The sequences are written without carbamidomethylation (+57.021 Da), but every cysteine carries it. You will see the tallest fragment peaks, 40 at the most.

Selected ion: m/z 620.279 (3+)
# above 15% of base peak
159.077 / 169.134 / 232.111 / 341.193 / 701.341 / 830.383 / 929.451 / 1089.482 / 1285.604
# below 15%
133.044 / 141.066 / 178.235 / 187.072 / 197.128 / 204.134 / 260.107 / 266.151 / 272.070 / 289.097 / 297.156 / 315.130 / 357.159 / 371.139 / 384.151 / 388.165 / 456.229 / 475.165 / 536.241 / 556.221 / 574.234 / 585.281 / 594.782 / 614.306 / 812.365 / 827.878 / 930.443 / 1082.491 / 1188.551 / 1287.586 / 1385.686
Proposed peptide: GEQCVPVCVESCIHGK [99%]
Explained intensity: 87% | Cleavages seen: 12 of 15 | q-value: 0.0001 | Measured neutral mass: 1857.815 Da
Peak identities: imm. C(cam) = 133.044; a2 = 159.077; int. VP-CO = 169.134; b2 = 187.072; int. VP = 197.128; y2 = 204.134; int. CV-CO = 232.111; int. CV = 260.107; int. QC = 289.097; b3 = 315.130; y3 = 341.193; int. CVP = 357.159; int. QCV = 388.165; y8-H2O^2 = 456.229; b4 = 475.165; y9-H2O^2 = 536.241; b5-H2O = 556.221; b5 = 574.234; y10^2 = 594.782; y5 = 614.306; y6 = 701.341; y7-H2O = 812.365; y14-H2O^2 = 827.878; y7 = 830.383; y8 = 929.451; y9 = 1089.482; y10 = 1188.551; y11 = 1285.604

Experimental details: Species listed for the study: Spodoptera frugiperda and Trichoplusia ni. Sample conditions: strain: High Five; material: cells; extract: tryptic peptides, high pH reversed-phase prefractionated; method: MaxQuant Andromeda peak list, HCD FTMS. For digestion, trypsin was used. The peak lists were processed by MaxQuant, which moves fragments of known charge to their 1+ m/z.